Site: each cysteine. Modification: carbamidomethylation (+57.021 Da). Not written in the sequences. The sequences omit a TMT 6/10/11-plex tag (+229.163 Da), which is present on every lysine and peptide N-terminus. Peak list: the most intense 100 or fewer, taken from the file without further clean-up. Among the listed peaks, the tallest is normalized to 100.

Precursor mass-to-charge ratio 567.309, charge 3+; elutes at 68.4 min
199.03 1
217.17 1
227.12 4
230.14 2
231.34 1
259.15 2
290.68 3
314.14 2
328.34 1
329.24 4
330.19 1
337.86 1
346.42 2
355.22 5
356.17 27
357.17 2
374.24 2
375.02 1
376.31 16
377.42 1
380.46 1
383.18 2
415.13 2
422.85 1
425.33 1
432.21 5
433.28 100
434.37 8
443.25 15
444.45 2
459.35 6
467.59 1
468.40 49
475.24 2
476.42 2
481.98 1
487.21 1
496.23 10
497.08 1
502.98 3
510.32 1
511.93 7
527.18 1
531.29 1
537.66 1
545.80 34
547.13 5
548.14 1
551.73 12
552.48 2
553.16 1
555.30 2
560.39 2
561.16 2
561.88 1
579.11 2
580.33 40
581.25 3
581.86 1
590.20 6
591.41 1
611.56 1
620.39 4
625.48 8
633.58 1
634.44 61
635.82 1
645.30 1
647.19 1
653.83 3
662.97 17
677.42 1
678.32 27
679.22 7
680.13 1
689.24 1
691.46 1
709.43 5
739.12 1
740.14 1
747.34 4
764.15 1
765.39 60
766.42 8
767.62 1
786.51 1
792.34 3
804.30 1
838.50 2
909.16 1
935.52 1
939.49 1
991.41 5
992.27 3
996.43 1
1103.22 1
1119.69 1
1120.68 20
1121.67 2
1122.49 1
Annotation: y3 2+ (290.68), b1 (329.24), y4 2+ (355.22), y1 (376.31), y1 iso1 (377.42), b5 2+ (383.18), y2 (433.28), y2 iso1 (434.37), y6 2+ (468.40), b7 2+ (496.23), y7 2+ (511.93), b8-H2O 2+ (551.73), y3 (580.33), y3 iso1 (581.25), b9-H2O 2+ (625.48), b9 2+ (634.44), b10-H2O 2+ (653.83), b10 2+ (662.97), b4 (678.32), b4 iso1 (679.22), y4 (709.43), b5-H2O (747.34), b5 (765.39), b5 iso1 (766.42), y5 (838.50), b7 (991.41), b7 iso1 (992.27), b8 (1120.68), b8 iso1 (1121.67)
Top hit: VFAMSPEEFGK
Probability correct: 99%
Matched intensity: 73%; Bond coverage: 8 of 10; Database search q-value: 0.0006; Neutral mass: 1698.905 Da; Stretches of unproven order: F2-M4

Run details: Organisms in this study: Homo sapiens and Mus musculus. The sample: material: sorted blood reticulocytes; method: TMT multiplexed, SPS-MS3 with FAIMS; fraction: BPRP fraction 01. enzyme=trypsin. Dissociation method: CID. Expect fragment mass errors of up to 0.5 m/z.